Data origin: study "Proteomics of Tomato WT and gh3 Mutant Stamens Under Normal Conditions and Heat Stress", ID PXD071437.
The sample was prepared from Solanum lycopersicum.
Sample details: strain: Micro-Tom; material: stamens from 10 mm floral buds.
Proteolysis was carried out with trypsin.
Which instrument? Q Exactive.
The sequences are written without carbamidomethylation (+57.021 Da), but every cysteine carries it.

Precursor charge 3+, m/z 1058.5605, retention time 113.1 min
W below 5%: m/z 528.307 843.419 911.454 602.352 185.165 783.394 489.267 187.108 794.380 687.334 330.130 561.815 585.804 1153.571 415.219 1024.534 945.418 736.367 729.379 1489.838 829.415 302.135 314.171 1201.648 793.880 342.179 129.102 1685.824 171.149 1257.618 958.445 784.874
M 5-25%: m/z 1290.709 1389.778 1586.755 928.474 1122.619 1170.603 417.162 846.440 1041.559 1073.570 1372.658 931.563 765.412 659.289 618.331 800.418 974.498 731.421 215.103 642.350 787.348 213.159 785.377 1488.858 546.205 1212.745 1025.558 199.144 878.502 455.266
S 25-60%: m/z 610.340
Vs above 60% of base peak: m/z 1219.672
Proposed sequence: LVSDLNSAQLESDVDVVVAPPFLYIDQVK (99%)
Mods: none | Calculated monoisotopic mass: 3172.6544 Da | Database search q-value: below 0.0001 | Protein match: Triosephosphate isomerase, chloroplastic (A0A3Q7EU87) | Protein's organism: Solanum lycopersicum | Measured neutral mass: 3172.660 Da
Fragment ions: 129.102 y1-18 | 171.149 internal VV-28 | 185.165 a2 | 187.108 internal VS | 199.144 internal VV | 213.159 b2 | 215.103 internal DV | 302.135 internal VSD | 314.171 internal VDV | 330.130 internal DVD | 342.179 internal PPF | 415.219 b4 | 417.162 internal SDVD | 455.266 internal PPFL | 489.267 y4 | 528.307 b5 | 561.815 y9^2+ | 602.352 y5 | 610.340 y10^2+ | 618.331 internal PPFLY | 642.350 b6 | 729.379 b7 | 765.412 y6 | 783.394 b8-17 | 800.418 b8 | 878.502 y7 | 911.454 b9-17 | 928.474 b9 | 1024.534 b10-17 | 1025.558 y8 | 1041.559 b10 | 1122.619 y9 | 1153.571 b11-17 | 1170.603 b11 | 1219.672 y10 | 1290.709 y11 | 1372.658 b13 | 1389.778 y12 | 1488.858 y13 | 1586.755 b15 | 1685.824 b16